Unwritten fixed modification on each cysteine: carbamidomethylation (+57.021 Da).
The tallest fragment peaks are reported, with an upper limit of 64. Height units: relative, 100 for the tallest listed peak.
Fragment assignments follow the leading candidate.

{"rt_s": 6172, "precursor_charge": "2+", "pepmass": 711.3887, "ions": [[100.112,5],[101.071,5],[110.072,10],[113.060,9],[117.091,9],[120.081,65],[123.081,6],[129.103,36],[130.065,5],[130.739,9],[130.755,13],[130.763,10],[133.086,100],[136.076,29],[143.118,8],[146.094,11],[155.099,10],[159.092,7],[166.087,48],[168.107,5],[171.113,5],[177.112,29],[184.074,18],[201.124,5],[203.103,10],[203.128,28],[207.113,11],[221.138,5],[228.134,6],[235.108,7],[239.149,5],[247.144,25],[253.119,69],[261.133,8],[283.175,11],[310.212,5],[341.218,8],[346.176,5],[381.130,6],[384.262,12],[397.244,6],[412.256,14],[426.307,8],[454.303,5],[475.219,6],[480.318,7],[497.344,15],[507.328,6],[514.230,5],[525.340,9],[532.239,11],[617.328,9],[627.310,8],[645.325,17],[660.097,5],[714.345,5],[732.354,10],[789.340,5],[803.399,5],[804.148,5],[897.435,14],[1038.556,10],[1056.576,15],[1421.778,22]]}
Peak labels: 253.119: y2, 120.081: imm(F), 166.087: y1, 1421.778: precursor, 645.325: int PFTEGI, 497.344: a6, 1056.576: b11, 897.435: y8, 532.239: int PFTEG, 1038.556: b11-H2O, 525.340: b6, 426.307: a5, 341.218: b4, 143.118: a2, 235.108: y2-H2O, 475.219: int PFTE, 507.328: b6-H2O, 228.134: int GLG, 454.303: b5, 346.176: int PFT, 171.113: b2
Likeliest peptide: LGLGLAPFTEGISF
Reliability: high
Other candidates: n/a
Modifications: none
Theoretical neutral mass: 1420.7602 Da
Precursor mass error: +1.8 ppm
Backbone bonds with an ion: 7 of 13
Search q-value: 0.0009
Protein match: Apolipoprotein L2 (APOL2, Q9BQE5)
Residues: 133-146
Organism: Homo sapiens
Stretches of unproven order: L1-G2, L3-G4, P7-G11

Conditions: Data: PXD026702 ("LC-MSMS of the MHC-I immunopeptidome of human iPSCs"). Species of origin: Homo sapiens. A protease was not used on the sample before the peptides were measured. The experiment used Q Exactive HF as its mass spectrometer.